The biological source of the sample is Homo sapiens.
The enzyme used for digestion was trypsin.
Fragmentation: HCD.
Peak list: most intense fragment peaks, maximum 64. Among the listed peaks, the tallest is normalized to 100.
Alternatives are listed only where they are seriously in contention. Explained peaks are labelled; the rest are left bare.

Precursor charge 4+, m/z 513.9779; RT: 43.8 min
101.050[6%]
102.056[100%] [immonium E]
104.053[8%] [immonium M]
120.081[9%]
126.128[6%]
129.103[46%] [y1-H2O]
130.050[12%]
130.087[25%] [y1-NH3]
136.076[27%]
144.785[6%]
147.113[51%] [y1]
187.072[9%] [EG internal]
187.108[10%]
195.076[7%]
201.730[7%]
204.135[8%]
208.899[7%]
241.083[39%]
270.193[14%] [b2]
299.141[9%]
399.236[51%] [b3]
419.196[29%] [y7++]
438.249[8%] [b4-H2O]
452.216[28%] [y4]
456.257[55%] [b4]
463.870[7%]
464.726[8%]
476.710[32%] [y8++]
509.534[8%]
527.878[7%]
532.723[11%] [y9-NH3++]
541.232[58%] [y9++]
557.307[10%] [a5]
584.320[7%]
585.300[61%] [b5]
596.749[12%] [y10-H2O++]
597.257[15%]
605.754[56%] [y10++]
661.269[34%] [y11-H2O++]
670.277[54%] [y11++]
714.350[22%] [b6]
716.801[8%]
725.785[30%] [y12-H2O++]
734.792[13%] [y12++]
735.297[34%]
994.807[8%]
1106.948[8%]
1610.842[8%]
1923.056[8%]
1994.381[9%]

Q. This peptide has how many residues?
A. Residues: 17.

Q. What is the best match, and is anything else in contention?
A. RLEGQ[+0.9840]EEEEDNRDSSMK
Estimated probability: 99%